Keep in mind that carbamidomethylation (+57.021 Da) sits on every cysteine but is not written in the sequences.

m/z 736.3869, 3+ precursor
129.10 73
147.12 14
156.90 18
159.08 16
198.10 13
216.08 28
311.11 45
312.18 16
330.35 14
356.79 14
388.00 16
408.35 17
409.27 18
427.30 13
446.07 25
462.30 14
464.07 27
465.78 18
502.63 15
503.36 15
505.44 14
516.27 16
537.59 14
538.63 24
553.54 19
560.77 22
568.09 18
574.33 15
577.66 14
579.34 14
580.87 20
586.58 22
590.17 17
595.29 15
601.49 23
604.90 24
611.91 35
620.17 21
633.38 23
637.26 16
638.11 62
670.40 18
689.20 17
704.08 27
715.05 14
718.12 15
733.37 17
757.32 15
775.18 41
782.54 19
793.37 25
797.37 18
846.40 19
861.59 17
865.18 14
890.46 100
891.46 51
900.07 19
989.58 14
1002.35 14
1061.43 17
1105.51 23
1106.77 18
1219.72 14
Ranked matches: {"RAT[Phospho]PVSTPVISKPSMTTTPR": "70%", "RATPVST[Phospho]PVISKPSMTTTPR": "15%"}
From protein: Serine/threonine-protein kinase STE20 (STE20, Q03497)
Protein's organism: Saccharomyces cerevisiae
Measured neutral mass: 2206.139 Da
Peak assignments under the best match: a1 (129.10), b3-H3PO4 (311.11), b3 (409.27), y10^2+ (553.54), b11^2+ (595.29), prec-H3PO4^3+ (704.08), y7 or b7 (793.37), y8 or b8 (890.46), y17^2+ (900.07), b9 (989.58), y10 (1105.51), b12-H3PO4 (1219.72)

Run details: The material is from Saccharomyces cerevisiae. Digested with trypsin. The data come from Orbitrap Fusion Lumos. Expect fragment mass errors of up to 0.5 m/z.